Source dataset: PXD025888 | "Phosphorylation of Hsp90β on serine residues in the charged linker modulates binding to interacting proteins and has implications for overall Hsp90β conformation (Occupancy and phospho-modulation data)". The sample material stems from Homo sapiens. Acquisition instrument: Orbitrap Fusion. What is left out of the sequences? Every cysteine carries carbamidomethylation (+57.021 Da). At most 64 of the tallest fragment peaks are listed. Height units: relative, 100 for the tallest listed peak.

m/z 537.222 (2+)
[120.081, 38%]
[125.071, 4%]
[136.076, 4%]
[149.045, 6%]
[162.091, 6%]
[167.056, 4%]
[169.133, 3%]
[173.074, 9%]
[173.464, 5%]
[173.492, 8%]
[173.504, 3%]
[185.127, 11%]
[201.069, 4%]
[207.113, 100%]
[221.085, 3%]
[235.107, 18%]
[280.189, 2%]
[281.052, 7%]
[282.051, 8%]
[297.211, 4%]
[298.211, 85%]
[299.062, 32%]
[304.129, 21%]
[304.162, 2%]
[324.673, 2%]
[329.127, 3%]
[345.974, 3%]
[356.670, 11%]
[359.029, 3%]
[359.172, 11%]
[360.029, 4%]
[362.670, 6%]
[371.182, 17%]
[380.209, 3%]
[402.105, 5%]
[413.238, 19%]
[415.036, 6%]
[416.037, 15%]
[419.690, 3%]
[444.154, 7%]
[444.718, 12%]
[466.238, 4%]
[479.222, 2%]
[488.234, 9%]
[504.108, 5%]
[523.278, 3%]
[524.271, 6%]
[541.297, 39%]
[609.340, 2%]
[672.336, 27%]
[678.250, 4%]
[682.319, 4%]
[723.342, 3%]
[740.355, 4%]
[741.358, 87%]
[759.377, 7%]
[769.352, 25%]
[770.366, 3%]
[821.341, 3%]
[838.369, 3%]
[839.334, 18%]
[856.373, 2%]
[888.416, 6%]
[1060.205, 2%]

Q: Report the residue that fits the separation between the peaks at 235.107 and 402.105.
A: Gap: 166.998 | Match: serine (S) with phosphorylation | Residue mass: 166.998

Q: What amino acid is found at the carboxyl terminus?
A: R (arginine).

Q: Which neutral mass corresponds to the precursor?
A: That works out to 1072.429 Da: (m/z − 1.00728) × 2.

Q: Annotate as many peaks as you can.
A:
y1 +R(+10.01)	185.127
y2 +L	298.211
y3 +D	413.238
y4 +Q	541.297
y5 +M	672.336
y6 +S(+79.97)	839.334
b2 +SF	235.107
b3 +S(+79.97)	402.105
y4-H2O	523.278
y4-NH3	524.271
y6-H3PO4	741.358
y6-H3PO4++	371.182
y7-H3PO4++	444.718
b3-H3PO4	304.129
b6-H3PO4	678.250
a2	207.113
parent-H3PO4++	488.234
immonium F	120.081

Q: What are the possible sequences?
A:
1. SFS(+79.97)MQDLR(+10.01): 99%

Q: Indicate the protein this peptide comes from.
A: Receptor expression-enhancing protein 4 (REEP4, Q9H6H4), residues 150 to 157.